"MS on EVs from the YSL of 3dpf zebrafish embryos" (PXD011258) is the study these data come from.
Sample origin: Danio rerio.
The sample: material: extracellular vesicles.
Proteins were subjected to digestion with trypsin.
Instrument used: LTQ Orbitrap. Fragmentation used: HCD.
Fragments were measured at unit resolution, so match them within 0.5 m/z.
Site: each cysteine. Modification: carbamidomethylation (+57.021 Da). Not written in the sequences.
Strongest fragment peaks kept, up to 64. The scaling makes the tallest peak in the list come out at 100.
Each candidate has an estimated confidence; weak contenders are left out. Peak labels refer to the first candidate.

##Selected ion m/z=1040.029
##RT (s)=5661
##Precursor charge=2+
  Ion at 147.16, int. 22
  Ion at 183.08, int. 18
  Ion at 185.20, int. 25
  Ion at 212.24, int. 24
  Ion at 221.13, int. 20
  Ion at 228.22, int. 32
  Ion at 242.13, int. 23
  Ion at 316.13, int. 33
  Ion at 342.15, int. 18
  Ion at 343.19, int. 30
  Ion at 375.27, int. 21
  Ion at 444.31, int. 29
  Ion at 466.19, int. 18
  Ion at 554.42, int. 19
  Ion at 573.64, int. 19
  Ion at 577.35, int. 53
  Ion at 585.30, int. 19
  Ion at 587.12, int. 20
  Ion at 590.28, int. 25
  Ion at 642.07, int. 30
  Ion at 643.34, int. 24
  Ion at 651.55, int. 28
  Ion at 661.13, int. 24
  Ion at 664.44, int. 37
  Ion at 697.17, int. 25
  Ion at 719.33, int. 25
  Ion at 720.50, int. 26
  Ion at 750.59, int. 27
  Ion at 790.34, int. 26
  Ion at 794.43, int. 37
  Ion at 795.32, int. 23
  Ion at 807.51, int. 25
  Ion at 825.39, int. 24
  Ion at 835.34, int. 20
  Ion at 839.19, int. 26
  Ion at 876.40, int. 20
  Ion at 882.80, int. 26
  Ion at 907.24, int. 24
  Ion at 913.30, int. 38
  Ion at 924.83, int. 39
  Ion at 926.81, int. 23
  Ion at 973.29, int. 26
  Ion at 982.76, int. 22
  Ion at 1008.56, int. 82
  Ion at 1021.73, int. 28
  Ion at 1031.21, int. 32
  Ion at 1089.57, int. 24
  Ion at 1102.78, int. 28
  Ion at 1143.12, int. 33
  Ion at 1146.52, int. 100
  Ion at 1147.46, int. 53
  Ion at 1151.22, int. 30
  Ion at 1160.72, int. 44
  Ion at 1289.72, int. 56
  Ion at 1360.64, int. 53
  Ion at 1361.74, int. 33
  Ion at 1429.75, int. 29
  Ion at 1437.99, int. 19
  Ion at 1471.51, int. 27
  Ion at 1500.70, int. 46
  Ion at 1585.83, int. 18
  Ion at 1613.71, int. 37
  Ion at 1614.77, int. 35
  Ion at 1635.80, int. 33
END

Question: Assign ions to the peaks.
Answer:
316.13	b3
444.31	b4
466.19	y4
719.33	b6
790.34	b7
807.51	b15 2+
882.80	y16 2+
973.29	b9-NH3
1031.21	parent-H2O 2+
1089.57	y10
1146.52	b10
1147.46	b10 13C
1160.72	y11
1289.72	y12
1360.64	y13
1361.74	y13 13C
1429.75	b13
1500.70	b14
1585.83	a15
1613.71	b15
1614.77	b15 13C
1635.80	y15

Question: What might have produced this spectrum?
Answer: TDVQFQAEARPSVALQTFA
Confidence in the match: near certain

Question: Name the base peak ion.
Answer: The peak at m/z 1146.52 belongs to b10, i.e. the first 10 residues (TDVQFQAEAR), charge 1+.

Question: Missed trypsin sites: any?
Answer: No site was missed.